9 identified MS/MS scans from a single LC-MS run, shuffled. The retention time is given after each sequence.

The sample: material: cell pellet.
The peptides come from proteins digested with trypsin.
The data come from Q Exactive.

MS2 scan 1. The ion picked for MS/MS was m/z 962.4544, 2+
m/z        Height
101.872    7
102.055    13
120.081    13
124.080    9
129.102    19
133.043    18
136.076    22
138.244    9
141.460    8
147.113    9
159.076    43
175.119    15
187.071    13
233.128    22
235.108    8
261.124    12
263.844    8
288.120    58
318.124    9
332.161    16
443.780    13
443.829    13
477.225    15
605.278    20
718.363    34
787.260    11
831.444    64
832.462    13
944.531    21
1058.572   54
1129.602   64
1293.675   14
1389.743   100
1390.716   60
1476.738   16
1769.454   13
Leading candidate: TGEC[Carbamidomethyl]SPYANIILQAAC[Carbamidomethyl]R, probability 0.99
Marked peaks:
102.055	immonium E
133.043	immonium C(cam)
136.076	immonium Y
159.076	b2
175.119	y1
187.071	internal GE
233.128	internal PY-CO
235.108	internal YA
261.124	internal PY
288.120	b3
318.124	y2-NH3
332.161	internal PYA
477.225	y4
605.278	y5
718.363	y6
831.444	y7
944.531	y8
1058.572	y9
1129.602	y10
1389.743	y12
1476.738	y13
Eluted at 61.5 min

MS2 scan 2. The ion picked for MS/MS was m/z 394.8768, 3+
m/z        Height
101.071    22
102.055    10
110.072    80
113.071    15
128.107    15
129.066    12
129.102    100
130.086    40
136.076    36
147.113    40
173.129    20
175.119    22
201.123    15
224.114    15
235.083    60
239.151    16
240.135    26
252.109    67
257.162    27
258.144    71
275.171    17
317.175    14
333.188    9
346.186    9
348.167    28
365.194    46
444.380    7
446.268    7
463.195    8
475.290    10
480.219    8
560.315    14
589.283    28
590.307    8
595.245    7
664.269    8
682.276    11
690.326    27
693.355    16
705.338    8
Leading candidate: LNHIDDSIQK, probability 0.99
Marked peaks:
101.071	immonium Q
110.072	immonium H
129.102	y1-H2O
130.086	y1-NH3
147.113	y1
257.162	y2-H2O
258.144	y2-NH3
275.171	y2
348.167	b3-NH3
365.194	b3
475.290	y4
480.219	internal NHID
590.307	y5
690.326	b6-H2O
705.338	y6
Eluted at 25.4 min

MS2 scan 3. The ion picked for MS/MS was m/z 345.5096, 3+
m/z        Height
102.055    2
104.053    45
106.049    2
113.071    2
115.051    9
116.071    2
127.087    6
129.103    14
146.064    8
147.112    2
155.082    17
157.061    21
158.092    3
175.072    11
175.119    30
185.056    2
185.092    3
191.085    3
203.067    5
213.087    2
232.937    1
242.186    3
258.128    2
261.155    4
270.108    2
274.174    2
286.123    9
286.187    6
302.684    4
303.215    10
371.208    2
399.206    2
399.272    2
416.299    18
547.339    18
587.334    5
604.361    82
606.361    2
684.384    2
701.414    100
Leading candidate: MSDPGMIKR, probability 0.99
Marked peaks:
104.053	immonium M
127.087	internal PG-CO
155.082	internal PG
158.092	y1-NH3
175.072	internal SD-CO
175.119	y1
185.056	internal SD-H2O
185.092	internal DP-CO
191.085	a2
203.067	internal SD
213.087	internal DP
242.186	internal IK
270.108	internal DPG
274.174	y4²⁺
286.123	internal PGM
286.187	y2-NH3
302.684	y5²⁺
303.215	y2
399.206	internal PGMI
399.272	y3-NH3
416.299	y3
547.339	y4
587.334	y5-NH3
604.361	y5
684.384	y6-NH3
701.414	y6
Eluted at 24.6 min

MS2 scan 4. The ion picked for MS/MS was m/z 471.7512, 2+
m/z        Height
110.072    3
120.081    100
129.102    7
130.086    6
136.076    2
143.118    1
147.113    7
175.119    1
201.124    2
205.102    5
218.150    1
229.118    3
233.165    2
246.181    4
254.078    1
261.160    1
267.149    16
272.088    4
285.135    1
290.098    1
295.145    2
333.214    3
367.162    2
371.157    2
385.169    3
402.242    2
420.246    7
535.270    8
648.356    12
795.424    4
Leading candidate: FFIDSSVK, probability 0.99
Marked peaks:
120.081	immonium F
129.102	y1-H2O
130.086	y1-NH3
147.113	y1
201.124	internal ID-CO
229.118	internal ID
233.165	internal FI-CO
246.181	y2
261.160	internal FI
267.149	a2
272.088	internal DSS-H2O
290.098	internal DSS
295.145	b2
333.214	y3
420.246	y4
535.270	y5
648.356	y6
795.424	y7
Eluted at 46.6 min

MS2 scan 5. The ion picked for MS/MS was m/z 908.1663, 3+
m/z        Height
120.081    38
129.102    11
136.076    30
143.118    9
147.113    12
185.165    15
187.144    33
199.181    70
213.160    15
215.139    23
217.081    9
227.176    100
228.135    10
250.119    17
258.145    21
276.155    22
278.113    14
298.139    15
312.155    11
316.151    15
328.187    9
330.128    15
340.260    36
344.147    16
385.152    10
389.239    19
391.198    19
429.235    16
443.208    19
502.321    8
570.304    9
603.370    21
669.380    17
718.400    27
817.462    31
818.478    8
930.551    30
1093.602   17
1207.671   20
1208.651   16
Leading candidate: ILLVDDIFDSGITINYLVDTLIEK, probability 0.99
Marked peaks:
120.081	immonium F
129.102	y1-H2O
136.076	immonium Y
147.113	y1
185.165	internal LV-CO
187.144	internal IT-CO
199.181	a2
213.160	internal LV
215.139	internal IT
217.081	internal DT
227.176	b2
228.135	internal IN
250.119	internal NY-CO
258.145	y2-H2O
276.155	y2
278.113	internal NY
298.139	internal VDT-H2O
316.151	internal VDT
328.187	internal LVD
330.128	internal VDD
340.260	b3
344.147	internal DDI
389.239	y3
391.198	internal INY
429.235	internal LVDT
502.321	y4
603.370	y5
669.380	b6
718.400	y6
817.462	y7
930.551	y8
1093.602	y9
1207.671	y10
Eluted at 99.2 min

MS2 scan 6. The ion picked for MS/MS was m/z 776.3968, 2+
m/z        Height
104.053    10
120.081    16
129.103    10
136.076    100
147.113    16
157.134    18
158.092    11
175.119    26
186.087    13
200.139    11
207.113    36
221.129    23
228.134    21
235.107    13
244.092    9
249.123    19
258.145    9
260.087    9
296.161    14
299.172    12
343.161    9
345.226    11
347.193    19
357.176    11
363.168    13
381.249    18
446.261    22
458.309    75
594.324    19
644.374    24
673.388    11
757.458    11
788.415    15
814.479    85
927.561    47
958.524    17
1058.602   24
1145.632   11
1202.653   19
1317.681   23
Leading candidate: YADGSMLGIADIGIR, probability 0.99
Marked peaks:
104.053	immonium M
136.076	immonium Y
158.092	y1-NH3
175.119	y1
207.113	a2
235.107	b2
244.092	internal ADG
260.087	internal DGS
345.226	y3
357.176	internal GIAD
458.309	y4
644.374	y6
757.458	y7
814.479	y8
927.561	y9
1058.602	y10
1145.632	y11
1202.653	y12
1317.681	y13
Eluted at 66.1 min

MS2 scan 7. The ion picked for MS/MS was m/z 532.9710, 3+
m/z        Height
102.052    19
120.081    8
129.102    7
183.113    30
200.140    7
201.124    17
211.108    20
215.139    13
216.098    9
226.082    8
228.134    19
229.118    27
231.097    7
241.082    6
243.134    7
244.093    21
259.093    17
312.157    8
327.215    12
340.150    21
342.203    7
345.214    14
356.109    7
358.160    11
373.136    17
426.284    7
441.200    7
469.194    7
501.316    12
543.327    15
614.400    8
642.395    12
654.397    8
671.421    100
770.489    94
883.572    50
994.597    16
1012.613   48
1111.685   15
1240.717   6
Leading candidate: LNEEVEIVGIRPTK, probability 0.99
Marked peaks:
129.102	y1-H2O
200.140	a2
201.124	internal EV-CO
211.108	b2-NH3
215.139	internal EI-CO
216.098	internal NE-CO
226.082	internal NE-H2O
228.134	b2
229.118	internal EV
231.097	internal EE-CO
241.082	internal EE-H2O
243.134	internal EI
244.093	internal NE
259.093	internal EE
327.215	internal GIR
340.150	b3-NH3
342.203	internal VEI
345.214	y3
358.160	internal EEV
373.136	internal NEE
426.284	internal VGIR
469.194	b4-NH3
501.316	y4
614.400	y5
654.397	y6-NH3
671.421	y6
770.489	y7
883.572	y8
994.597	y9-H2O
1012.613	y9
1111.685	y10
1240.717	y11
Eluted at 44.3 min

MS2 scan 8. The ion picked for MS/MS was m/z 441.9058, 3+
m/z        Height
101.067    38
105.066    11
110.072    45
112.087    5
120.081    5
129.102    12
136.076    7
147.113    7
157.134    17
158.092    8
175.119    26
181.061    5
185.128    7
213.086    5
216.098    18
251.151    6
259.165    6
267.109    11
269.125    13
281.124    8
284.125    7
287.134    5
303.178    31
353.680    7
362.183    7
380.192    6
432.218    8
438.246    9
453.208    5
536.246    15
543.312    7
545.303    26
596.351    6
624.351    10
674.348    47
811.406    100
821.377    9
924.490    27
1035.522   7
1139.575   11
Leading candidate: IASQLHELEQR, probability 0.99
Marked peaks:
110.072	immonium H
112.087	immonium R-NH3
157.134	a2
158.092	y1-NH3
175.119	y1
185.128	b2
216.098	internal SQ
251.151	internal LH
267.109	internal HE
269.125	internal ASQ-H2O
287.134	internal ASQ
303.178	y2
362.183	internal LHE-H2O
380.192	internal LHE
432.218	y3
545.303	y4
674.348	y5
811.406	y6
924.490	y7
1035.522	y8-NH3
1139.575	y9
Eluted at 32.6 min

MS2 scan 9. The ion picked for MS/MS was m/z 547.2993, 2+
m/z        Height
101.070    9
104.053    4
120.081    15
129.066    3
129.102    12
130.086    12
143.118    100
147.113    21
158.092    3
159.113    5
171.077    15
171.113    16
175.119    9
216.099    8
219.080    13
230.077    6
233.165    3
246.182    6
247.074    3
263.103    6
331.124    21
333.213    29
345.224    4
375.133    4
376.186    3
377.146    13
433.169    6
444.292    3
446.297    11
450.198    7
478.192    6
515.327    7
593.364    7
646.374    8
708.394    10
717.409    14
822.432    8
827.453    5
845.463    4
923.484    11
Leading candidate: GITNDFISVK, probability 0.99
Marked peaks:
120.081	immonium F
129.102	y1-H2O
130.086	y1-NH3
143.118	a2
147.113	y1
171.113	b2
216.099	internal TN
230.077	internal ND
246.182	y2
263.103	internal DF
331.124	internal TND
333.213	y3
376.186	internal DFI
377.146	internal NDF
446.297	y4
478.192	internal TNDF
593.364	y5
708.394	y6
822.432	y7
923.484	y8
Further peaks fit a co-eluting peptide: DMQAMAVGLR, charge 2, m/z 546.27; its peaks: y1 175.119, b2 247.074, y3 345.224, b3 375.133, y4 444.292, y5 515.327, y6 646.374, y7 717.409, y8 845.463
Eluted at 49.0 min